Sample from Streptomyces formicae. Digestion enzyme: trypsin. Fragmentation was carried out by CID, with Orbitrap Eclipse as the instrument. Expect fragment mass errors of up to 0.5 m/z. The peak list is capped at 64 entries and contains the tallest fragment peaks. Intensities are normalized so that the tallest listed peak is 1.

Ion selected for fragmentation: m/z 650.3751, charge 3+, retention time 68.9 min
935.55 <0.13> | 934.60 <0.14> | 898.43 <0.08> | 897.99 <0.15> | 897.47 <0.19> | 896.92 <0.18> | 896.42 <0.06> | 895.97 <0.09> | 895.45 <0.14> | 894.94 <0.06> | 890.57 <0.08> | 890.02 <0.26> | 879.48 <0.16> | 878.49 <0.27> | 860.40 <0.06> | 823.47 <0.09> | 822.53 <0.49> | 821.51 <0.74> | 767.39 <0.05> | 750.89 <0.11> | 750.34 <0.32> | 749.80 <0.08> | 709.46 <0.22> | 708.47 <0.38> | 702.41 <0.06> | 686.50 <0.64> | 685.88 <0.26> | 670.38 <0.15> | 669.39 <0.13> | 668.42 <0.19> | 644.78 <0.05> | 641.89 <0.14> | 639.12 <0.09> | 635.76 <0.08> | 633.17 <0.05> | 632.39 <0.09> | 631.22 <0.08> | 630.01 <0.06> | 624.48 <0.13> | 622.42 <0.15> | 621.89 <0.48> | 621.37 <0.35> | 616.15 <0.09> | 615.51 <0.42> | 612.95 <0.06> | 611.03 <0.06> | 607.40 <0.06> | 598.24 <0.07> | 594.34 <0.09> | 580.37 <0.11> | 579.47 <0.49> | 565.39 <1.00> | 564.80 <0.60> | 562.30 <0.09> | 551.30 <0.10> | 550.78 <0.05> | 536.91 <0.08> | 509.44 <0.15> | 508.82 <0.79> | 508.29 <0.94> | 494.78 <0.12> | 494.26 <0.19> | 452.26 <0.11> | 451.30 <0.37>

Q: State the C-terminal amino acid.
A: Residue: lysine (K).

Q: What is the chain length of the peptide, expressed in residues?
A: 12 residues long.

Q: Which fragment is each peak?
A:
- y1 +K[TMTpro], 451.30
- y2 +Q, 579.47
- y3 +E, 708.47
- y4 +L, 821.51
- y5 +I, 934.60
- y8^2 +SAH, 615.51
- b6, 878.49
- b7^2 +H, 508.29
- b8^2 +I, 564.80
- b9^2 +L, 621.37
- b10^2 +E, 685.88
- b11^2 +Q, 750.34
- b4-18, 702.41
- y1 iso1, 452.26
- y2 iso1, 580.37
- y3 iso1, 709.46
- y4 iso1, 822.53
- b6 iso1, 879.48

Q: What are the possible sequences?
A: [TMTpro]-TAGWSAHILEQK[TMTpro]
Estimated confidence: 0.99
Alternative assignments: nothing close

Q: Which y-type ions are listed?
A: y1, y2, y3, y4, y5 and y8.

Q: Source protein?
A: Putative citrate synthase 2 (KY5_3574, A0A291QAD6), residues 324 to 335 (other genes whose proteins hold it: 1).

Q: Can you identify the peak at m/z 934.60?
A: m/z 934.60: y5, the last 5 residues (ILEQK), charge 1+.